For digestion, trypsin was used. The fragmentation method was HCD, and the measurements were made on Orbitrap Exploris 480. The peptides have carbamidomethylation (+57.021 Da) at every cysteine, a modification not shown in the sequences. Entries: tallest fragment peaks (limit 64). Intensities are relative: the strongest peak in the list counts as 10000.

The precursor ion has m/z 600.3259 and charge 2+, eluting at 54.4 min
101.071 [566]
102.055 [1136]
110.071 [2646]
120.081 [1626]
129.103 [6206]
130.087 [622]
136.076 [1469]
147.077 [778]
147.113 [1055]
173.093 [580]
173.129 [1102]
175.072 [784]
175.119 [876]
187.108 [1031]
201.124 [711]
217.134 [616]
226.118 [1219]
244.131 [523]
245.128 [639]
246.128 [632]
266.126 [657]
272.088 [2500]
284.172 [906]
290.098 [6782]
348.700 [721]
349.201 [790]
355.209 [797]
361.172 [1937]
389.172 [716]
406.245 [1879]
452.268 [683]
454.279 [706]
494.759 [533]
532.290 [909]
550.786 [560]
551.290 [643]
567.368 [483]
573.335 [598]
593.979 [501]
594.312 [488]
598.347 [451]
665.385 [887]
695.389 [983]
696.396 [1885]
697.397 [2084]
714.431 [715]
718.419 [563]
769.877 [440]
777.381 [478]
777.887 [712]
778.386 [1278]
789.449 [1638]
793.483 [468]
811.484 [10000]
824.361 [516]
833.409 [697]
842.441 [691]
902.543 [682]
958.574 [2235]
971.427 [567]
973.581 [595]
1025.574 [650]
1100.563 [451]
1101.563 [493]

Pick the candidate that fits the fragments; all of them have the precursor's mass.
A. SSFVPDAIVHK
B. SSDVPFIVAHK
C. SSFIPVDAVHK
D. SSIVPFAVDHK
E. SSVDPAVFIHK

Best fit: B
Looking at matched b and y ions, we get 5 for A, 11 for B, 5 for C, 4 for D and 8 for E.

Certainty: 99%
Fragment annotation: 110.071 imm(H), 120.081 imm(F), 129.103 y1-H2O, 130.087 y1-NH3, 147.077 a2, 147.113 y1, 175.072 b2, 217.134 int(PF-CO), 245.128 int(PF), 272.088 b3-H2O, 284.172 y2, 290.098 b3, 349.201 y6-NH3^2, 355.209 y3, 406.245 y7^2, 454.279 y4, 567.368 y5, 697.397 y6-NH3, 714.431 y6, 811.484 y7, 1025.574 y9